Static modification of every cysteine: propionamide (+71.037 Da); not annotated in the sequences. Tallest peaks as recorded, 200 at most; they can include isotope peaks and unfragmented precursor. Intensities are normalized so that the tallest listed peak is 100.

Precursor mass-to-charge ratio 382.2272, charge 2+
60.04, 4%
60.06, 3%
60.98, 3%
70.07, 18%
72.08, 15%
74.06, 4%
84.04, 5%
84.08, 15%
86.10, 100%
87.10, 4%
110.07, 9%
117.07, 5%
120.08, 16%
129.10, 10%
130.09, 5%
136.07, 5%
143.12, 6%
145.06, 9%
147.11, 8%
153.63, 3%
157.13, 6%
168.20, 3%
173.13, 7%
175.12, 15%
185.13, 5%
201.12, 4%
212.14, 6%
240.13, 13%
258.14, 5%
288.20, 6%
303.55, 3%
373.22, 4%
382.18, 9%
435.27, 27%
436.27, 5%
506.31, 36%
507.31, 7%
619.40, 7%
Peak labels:
* 175.12 = y1+ +R
* 288.20 = y2+ +I
* 435.27 = y3+ +F
* 506.31 = y4+ +A
* 619.40 = y5+ +L
* 145.06 = b2+ +GS
* 258.14 = b3+ +L
* 240.13 = b3-H2O+
* 117.07 = a2+
* 373.22 = precursor-H2O++
* 157.13 = LA-CO internal
* 173.13 = SL-CO internal
* 185.13 = LA internal
* 201.12 = SL internal
* 60.04 = immonium S
* 86.10 = immonium L/I
* 120.08 = immonium F
* 87.10 = immonium L/I iso1
* 436.27 = y3+ iso1
* 507.31 = y4+ iso1
Interpretation: GSLAFIR (confident, 99%)
Mods: none
Molecular formula: C35H58N10O9
Error: +1.3 ppm
Order not fixed by the main ion series: G1-S2

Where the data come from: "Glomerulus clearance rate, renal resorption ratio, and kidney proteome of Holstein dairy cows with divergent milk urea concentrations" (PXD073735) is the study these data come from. Sample source (organism): Bos taurus. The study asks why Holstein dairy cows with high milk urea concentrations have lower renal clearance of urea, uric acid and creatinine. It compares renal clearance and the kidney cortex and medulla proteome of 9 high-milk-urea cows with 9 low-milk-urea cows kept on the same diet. The proteins had been digested by trypsin. The instrument used was Q Exactive HF.